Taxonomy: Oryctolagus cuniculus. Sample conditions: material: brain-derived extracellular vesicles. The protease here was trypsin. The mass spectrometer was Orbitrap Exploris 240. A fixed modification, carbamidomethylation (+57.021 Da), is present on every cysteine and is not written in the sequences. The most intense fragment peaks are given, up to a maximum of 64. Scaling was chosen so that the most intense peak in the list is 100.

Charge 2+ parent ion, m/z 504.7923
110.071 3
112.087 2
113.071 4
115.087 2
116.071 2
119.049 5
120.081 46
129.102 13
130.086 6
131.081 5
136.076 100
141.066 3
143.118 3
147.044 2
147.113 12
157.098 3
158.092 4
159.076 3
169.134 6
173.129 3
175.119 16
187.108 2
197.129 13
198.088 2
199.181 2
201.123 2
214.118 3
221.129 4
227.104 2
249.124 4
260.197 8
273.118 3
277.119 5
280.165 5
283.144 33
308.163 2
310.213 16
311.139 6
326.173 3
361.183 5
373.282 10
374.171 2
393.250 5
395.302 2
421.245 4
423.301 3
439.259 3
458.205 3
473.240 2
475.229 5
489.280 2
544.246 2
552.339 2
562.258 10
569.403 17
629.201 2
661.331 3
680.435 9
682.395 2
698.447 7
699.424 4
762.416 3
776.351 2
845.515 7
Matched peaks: 147.113 = y1 +K | 260.197 = y2 +L | 373.282 = y3 +L | 569.403 = y5 +PV | 698.447 = y6 +E | 845.515 = y7 +F | 311.139 = b2 +YF | 129.102 = y1-H2O | 130.086 = y1-NH3 | 680.435 = y6-H2O | 283.144 = a2 | 169.134 = internal PV-CO | 197.129 = internal PV | 227.104 = internal EP | 249.124 = internal FE-CO | 277.119 = internal FE | 308.163 = internal EPV-H2O | 310.213 = internal PVL | 326.173 = internal EPV | 374.171 = internal FEP | 439.259 = internal EPVL | 473.240 = internal FEPV | 120.081 = immonium F | 136.076 = immonium Y
Peptide call: YFEPVLLK
Confidence: high, 99%
Elemental formula: C51H77N9O12 | Share of listed intensity explained: 70% | Bonds covered: 6 of 7 | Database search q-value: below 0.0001 | Protein match: Receptor-type tyrosine-protein phosphatase zeta (PTPRZ1, G1T4Z5) | Residues: 1222-1229 | Protein's organism: Oryctolagus cuniculus